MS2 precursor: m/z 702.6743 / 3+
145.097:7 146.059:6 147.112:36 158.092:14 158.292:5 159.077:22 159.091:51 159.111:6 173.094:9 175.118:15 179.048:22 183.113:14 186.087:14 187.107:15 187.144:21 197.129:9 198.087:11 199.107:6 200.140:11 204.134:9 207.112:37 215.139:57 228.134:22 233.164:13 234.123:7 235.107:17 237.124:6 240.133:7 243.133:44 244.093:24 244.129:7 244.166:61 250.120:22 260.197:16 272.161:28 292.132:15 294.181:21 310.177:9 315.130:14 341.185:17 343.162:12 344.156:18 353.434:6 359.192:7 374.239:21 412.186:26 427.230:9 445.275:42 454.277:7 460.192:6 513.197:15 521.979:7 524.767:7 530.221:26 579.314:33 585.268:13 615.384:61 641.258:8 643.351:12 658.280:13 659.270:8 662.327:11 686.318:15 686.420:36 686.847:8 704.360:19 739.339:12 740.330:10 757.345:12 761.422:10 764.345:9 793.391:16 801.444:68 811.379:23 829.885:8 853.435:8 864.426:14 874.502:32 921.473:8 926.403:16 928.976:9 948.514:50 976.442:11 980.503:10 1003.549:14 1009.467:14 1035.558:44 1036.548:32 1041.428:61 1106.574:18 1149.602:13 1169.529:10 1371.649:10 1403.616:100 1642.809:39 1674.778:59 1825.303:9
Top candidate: GTNAE[Carbamidomethyl]GAVDQASFDAGIANIK (prob. 75%)
Neutral mass: 2105.001 Da
Labelled peaks: 147.112 -> y1+ | 260.197 -> y2+ | 374.239 -> y3+ | 445.275 -> y4+ | 615.384 -> y6+ | 686.420 -> y7+ | 801.444 -> y8+ | 948.514 -> y9+ | 1035.558 -> y10+ | 1106.574 -> y11+ | 159.077 -> b2+ | 344.156 -> b4+ | 530.221 -> b5+ | 658.280 -> b7+ | 757.345 -> b8+ | 513.197 -> b5-NH3+ | 641.258 -> b7-NH3+ | 739.339 -> b8-H2O+ | 228.134 -> int. GAV | 244.093 -> int. DAG | 315.130 -> int. AE[Carbamidomethyl]G | 343.162 -> int. VDQ

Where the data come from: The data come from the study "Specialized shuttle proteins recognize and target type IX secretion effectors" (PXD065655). The sample analysed here came from Flavobacterium johnsoniae. Sample conditions: strain: CJ1827 (streptomycin-resistant derivative of ATCC 17061); material: cell lysate; medium: Casitone Yeast Extract (CYE); extract: anti-GFP co-immunoprecipitation after DSSO cross-linking. The proteins underwent trypsin digestion. Instrument | Q Exactive Plus. The peak lists were processed by MaxQuant, which moves fragments of known charge to their 1+ m/z.